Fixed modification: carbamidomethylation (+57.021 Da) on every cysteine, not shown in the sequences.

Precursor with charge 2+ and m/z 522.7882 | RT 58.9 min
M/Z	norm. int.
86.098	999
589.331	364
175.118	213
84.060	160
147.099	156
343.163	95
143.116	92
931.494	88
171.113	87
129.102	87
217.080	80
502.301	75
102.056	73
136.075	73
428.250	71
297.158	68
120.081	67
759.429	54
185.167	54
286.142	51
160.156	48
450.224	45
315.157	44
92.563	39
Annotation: 175.118: y1 +R; 502.301: y4 +LVD; 589.331: y5 +S; 759.429: y7 +GI; 931.494: y9 +GD; 171.113: b2 +LG; 286.142: b3 +D; 343.163: b4 +G; 143.116: a2; 86.098: imm(L/I)
Proposed sequence: LGDGISLVDR
Assignment confidence: 0.99
Mods: none; Formula: C44H77N13O16; Calculated monoisotopic mass: 1043.5611 Da; Precursor error: +0.7 ppm; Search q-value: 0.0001; From protein: Cell shape-determining protein MreC (mreC, Q8DMY2); Residues: 36-45; Precursor neutral mass: 1043.562 Da

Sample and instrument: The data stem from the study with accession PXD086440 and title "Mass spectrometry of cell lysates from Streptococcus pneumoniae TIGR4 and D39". The study covers Streptococcus pneumoniae TIGR4 and Streptococcus pneumoniae D39. Experimental condition: strain: TIGR4; genotype: wild type; material: cell lysate; extract: size-exclusion fractions 4-5, >10 kDa, SDS-PAGE band. Cleavage enzyme: trypsin. For these measurements the instrument was Q Exactive HF.